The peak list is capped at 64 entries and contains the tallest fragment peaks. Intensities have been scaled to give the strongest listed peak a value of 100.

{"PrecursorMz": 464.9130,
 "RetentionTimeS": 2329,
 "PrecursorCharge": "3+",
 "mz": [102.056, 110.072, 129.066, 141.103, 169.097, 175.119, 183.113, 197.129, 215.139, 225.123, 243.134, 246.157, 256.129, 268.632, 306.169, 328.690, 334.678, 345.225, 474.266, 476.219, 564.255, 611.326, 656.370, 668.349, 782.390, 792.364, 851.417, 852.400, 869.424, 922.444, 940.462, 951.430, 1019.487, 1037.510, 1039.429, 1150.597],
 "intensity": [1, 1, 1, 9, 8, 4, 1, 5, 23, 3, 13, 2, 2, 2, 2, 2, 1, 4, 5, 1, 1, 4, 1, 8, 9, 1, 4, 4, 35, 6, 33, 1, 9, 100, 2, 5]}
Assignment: EIIPASNGHEVAR
Confidence: very strong
Calculated monoisotopic mass: 1391.7157 Da | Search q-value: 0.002 | Observed mass: 1391.717 Da
Labelled peaks: 102.056 a(1) | 110.072 H immonium | 141.103 PA-CO internal | 169.097 PA internal | 175.119 y(1) | 215.139 a(2) | 225.123 b(2)-H2O | 243.134 b(2) | 246.157 y(2) | 256.129 PAS internal | 306.169 y(5)++ | 334.678 y(6)++ | 345.225 y(3) | 474.266 y(4) | 564.255 PASNGH internal | 611.326 y(5) | 668.349 y(6) | 851.417 y(8)-H2O | 852.400 y(8)-NH3 | 869.424 y(8) | 922.444 y(9)-H2O | 940.462 y(9) | 1037.510 y(10) | 1150.597 y(11)

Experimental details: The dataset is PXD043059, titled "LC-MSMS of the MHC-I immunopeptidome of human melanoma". Origin (species): Homo sapiens. Recorded for this sample: extract: MHC class I immunoprecipitated peptides. Was there a digestion step? No, the peptides were measured without protease treatment. Measurements were performed with orbitrap as the instrument.